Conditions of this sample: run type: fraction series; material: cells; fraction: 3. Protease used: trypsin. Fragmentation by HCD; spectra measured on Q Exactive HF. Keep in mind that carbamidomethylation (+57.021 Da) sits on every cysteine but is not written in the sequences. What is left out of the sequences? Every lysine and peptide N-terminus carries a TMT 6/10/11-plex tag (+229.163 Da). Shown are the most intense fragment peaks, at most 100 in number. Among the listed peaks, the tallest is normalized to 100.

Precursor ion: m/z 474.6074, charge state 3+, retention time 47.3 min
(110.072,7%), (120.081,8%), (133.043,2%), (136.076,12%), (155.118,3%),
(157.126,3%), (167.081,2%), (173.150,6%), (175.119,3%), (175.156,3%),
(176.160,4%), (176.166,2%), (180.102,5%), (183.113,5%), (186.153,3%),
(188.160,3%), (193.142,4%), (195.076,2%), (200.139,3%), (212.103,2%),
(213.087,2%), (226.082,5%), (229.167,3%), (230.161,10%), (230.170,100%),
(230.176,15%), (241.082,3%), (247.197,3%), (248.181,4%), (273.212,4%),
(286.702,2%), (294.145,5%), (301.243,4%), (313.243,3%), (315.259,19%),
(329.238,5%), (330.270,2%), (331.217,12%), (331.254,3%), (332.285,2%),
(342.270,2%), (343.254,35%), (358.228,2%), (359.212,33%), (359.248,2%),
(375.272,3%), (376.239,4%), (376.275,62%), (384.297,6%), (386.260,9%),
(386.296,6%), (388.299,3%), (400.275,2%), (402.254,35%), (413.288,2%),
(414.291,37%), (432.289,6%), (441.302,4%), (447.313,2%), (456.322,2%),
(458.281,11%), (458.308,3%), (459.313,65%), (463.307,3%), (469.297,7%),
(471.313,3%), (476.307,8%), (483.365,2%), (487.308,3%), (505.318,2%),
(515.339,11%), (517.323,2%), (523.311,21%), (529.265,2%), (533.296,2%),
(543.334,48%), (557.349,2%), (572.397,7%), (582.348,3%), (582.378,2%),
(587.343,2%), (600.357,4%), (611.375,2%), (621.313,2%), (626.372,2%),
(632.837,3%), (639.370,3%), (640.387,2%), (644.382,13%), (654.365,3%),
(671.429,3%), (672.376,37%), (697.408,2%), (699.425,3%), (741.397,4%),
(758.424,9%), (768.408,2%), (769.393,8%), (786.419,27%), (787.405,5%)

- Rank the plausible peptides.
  {"IAEENIM[Oxidation]K": 0.99}

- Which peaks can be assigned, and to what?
  cleaved tag 230.170; a1 315.259; b1 343.254; y1-17 359.248; y1 376.275; a2 386.296; b2 414.291; y2-64 459.313; a3 515.339; y2 523.311; b3 543.334; y3-64 572.397; a4 644.382; b4-18 654.365; b4 672.376; a5 758.424; b5-18 768.408; b5-17 769.393; b5 786.419